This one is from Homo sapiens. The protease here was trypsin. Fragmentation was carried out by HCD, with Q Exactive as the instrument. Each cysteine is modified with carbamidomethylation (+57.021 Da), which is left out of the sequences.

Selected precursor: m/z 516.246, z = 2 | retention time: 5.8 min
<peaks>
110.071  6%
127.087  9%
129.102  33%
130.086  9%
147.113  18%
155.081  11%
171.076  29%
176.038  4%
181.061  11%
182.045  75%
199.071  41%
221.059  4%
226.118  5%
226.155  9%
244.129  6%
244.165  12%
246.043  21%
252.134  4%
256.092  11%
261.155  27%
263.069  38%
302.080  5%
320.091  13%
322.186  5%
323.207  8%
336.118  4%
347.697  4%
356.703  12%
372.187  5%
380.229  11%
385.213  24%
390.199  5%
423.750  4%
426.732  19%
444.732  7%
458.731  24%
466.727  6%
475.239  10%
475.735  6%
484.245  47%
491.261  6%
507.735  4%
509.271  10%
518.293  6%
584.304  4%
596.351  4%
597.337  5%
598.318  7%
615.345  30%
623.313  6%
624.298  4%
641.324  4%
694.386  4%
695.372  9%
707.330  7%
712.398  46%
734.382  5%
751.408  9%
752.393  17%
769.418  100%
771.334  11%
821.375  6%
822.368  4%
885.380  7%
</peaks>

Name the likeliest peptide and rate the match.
{"DM(+15.99)GPPKENK": "99%"}

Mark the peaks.
127.087,internal GP-CO
129.102,y1-H2O
130.086,y1-NH3
147.113,y1
155.081,internal GP
199.071,b2-CH4SO
226.155,internal PK
244.129,y2-NH3
252.134,internal GPP
256.092,b3-CH4SO
261.155,y2
263.069,b2
302.080,b3-H2O
320.091,b3
323.207,internal PPK
347.697,y6-H2O++
356.703,y6++
372.187,y3-H2O
380.229,internal GPPK
385.213,y7++
390.199,y3
426.732,y8-CH4SO++
458.731,y8++
484.245,precursor-CH4SO++
507.735,precursor-NH3++
518.293,y4
597.337,y5-H2O
598.318,y5-NH3
615.345,y5
694.386,y6-H2O
695.372,y6-NH3
707.330,b7-CH4SO
712.398,y6
751.408,y7-H2O
752.393,y7-NH3
769.418,y7
771.334,b7
821.375,b8-CH4SO
885.380,b8

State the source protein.
Microtubule-associated protein 4 (MAP4, P27816), residues 369 to 377.

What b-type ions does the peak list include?
b2, b3, b7 and b8.

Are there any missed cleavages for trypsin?
Total missed: 1 (after K6).

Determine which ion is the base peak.
At m/z 769.418: y7, corresponding to the last 7 residues (GPPKENK), charge 1+.